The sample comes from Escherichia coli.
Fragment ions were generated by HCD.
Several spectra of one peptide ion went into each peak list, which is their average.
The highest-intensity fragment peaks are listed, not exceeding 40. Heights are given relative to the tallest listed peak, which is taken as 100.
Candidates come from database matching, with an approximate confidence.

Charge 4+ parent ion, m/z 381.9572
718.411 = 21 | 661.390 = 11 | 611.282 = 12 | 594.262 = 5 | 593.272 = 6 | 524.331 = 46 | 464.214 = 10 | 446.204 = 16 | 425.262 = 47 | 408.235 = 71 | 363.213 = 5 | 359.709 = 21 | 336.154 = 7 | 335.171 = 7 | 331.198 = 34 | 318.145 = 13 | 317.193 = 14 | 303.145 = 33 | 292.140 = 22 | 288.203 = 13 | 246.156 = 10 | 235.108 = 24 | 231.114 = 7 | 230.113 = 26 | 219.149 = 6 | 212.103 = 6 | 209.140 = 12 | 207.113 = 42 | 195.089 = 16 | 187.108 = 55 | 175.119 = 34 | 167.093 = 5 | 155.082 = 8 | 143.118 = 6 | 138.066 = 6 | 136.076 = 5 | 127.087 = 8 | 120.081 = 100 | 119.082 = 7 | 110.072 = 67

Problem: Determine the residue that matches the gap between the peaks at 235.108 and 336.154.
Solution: A difference of 101.046 is observed; it matches threonine (T), residue mass 101.048.

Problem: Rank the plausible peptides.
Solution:
1) SFTQFVPGHVHLR [99%]

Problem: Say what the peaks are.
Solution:
120.081  imm F
408.235  y7 2+
110.072  imm H
425.262  y3
524.331  y4
207.113  a2
175.119  y1
331.198  y5 2+
230.113  int. TQ
235.108  b2
292.140  int. PGH
718.411  y6
359.709  y6 2+
446.204  b4-H2O
195.089  int. GH
288.203  y2
318.145  b3-H2O
611.282  b5
661.390  y5
464.214  b4
127.087  int. PG-CO
155.082  int. PG
336.154  b3
231.114  int. TQ 13C
593.272  b5-H2O
212.103  int. TQ-H2O
167.093  int. GH-CO

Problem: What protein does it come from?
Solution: Dihydroxy-acid dehydratase (ilvD, P05791), residues 42 to 54.

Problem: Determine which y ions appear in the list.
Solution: y1, y2, y3, y4, y5, y6 and y7.